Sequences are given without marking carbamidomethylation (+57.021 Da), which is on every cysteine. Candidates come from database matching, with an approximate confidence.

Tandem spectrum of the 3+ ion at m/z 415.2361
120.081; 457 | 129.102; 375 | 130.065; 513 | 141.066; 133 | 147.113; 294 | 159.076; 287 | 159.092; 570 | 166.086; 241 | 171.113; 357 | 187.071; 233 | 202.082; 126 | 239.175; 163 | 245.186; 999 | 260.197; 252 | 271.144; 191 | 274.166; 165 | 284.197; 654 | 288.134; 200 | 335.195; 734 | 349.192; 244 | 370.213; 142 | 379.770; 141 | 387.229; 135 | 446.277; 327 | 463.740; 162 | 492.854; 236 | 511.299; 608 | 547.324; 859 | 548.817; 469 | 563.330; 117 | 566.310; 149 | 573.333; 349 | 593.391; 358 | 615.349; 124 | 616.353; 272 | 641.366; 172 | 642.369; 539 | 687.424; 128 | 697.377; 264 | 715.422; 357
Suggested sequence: PRLSGWTWLK
How sure: 99%
Formula: C60H90N16O13; Monoisotopic mass: 1242.6873 Da; Mass error: -0.7 ppm; Order taken from the database: P1-G5
Peak annotations:
  129.102 y1-H2O
  147.113 y1
  159.092 immonium W
  260.197 y2
  274.166 y4 2+
  349.192 b6 2+
  446.277 y3
  511.299 b5
  547.324 y4
  697.377 b6

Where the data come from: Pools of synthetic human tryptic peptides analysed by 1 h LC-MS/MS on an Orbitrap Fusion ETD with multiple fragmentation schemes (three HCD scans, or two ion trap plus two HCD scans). Sample conditions: run type: standard. Acquired with HCD fragmentation. These are synthetic peptides, not a digest.